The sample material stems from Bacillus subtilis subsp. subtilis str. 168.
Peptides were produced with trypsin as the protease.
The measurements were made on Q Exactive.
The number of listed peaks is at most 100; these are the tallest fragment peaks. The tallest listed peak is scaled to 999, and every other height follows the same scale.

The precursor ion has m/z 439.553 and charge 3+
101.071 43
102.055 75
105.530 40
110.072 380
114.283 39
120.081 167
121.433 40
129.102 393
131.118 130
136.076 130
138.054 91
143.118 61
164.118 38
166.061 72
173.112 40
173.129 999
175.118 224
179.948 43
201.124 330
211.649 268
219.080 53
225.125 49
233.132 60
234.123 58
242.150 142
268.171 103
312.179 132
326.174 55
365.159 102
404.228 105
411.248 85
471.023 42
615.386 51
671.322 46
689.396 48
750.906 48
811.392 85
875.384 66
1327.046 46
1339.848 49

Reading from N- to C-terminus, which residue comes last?
Arginine, R.

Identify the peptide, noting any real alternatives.
SLLQGM[Oxidation]EMVHR
Match probability: 0.85
Alternative assignments: SLLQGMEM[Oxidation]VHR (prob. 0.10)
Positional isomers that this scan does not fully resolve.

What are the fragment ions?
a2 = 173.129; imm(H) = 110.072; b2 = 201.124; y1 = 175.118; internal LQ = 242.150; y2 = 312.179; y3 = 411.248; y7-64 = 811.392; imm(E) = 102.055; y7 = 875.384; y5 = 671.322; imm(Q) = 101.071

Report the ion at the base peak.
The peak at m/z 173.129 comes from a2, that is, the first 2 residues (SL), charge 1+, minus CO.